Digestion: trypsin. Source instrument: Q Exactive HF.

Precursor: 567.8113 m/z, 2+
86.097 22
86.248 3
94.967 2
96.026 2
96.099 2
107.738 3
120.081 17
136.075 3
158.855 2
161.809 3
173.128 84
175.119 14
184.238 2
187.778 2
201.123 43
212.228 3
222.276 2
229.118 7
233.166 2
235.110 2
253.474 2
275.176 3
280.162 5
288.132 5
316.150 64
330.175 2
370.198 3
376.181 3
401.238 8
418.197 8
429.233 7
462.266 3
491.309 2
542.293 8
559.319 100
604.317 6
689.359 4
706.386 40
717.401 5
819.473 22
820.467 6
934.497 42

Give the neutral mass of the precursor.
The neutral mass is 1133.608 Da, from (m/z − 1.00728) × 2.

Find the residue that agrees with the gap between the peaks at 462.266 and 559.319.
The residue mass of proline (P) is 97.053, which matches the gap of 97.053.

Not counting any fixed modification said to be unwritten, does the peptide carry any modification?
Nope.

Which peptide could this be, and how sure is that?
SLDLFPSSLR [0.99]

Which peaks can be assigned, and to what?
559.32: y5, 173.13: a2, 316.15: b3, 201.12: b2, 934.50: y8, 706.39: y6, 86.10: imm(L/I), 819.47: y7, 120.08: imm(F), 175.12: y1, 401.24: y7-H2O++, 542.29: y5-NH3, 229.12: LD internal, 429.23: b4, 280.16: y5++, 689.36: y6-NH3, 462.27: y4

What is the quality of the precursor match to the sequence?
The mass error is 0.0 ppm, as the calculated m/z is 567.8113.

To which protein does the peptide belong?
Glutathione S-transferase omega-like 2 (ASPBRDRAFT_59296, A0A1L9U5A7), residues 1279 to 1288.

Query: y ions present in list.
y1, y4, y5, y6, y7 and y8.